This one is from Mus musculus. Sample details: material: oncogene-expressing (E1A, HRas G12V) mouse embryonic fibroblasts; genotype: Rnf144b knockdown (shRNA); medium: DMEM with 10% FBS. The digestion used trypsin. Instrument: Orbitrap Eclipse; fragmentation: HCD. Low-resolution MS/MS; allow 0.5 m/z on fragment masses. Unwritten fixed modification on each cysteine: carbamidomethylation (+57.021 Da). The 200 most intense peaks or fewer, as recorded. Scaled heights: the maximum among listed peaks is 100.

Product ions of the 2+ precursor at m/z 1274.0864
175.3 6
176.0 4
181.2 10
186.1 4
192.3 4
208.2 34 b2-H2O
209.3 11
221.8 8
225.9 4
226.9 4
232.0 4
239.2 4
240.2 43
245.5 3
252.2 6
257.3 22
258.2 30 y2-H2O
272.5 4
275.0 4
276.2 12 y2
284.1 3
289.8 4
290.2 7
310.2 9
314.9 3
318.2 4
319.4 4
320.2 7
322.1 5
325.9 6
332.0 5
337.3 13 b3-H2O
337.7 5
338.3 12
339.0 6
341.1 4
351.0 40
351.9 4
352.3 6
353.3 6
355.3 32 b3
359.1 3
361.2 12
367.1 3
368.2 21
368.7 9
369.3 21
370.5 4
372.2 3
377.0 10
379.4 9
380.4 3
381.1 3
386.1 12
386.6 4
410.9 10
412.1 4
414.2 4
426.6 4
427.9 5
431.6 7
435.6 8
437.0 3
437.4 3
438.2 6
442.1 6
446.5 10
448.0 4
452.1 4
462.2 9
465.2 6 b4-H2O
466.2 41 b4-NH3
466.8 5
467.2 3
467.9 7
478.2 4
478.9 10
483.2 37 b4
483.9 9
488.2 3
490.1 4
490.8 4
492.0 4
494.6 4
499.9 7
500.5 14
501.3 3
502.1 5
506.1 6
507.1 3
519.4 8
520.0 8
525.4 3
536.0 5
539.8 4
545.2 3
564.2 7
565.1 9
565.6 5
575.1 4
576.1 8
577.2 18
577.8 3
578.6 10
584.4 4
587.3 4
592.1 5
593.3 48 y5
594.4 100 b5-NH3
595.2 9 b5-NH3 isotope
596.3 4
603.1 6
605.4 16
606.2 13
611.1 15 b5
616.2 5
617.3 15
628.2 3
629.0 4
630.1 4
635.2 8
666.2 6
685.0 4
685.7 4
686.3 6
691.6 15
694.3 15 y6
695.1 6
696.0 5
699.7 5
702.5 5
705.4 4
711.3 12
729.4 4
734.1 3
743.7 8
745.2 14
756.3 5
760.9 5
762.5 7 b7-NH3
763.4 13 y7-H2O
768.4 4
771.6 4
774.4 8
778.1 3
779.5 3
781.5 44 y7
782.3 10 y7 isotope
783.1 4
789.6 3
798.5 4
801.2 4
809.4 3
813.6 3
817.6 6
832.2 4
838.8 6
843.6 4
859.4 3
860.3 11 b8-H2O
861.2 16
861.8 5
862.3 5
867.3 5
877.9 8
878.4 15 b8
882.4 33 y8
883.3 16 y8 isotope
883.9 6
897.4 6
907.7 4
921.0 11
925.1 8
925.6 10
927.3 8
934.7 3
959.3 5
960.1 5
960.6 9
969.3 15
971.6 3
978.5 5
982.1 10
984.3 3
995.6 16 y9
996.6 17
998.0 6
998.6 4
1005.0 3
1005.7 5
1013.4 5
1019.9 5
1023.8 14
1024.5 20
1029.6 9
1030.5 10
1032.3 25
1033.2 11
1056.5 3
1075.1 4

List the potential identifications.
1. QPEQQPAVCEAEGQLTSTSETTR (confidence 99%)

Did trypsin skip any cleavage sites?
Count: 0.

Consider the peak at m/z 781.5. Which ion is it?
At m/z 781.5 the ion is y7, which denotes the last 7 residues (STSETTR), charge 1+.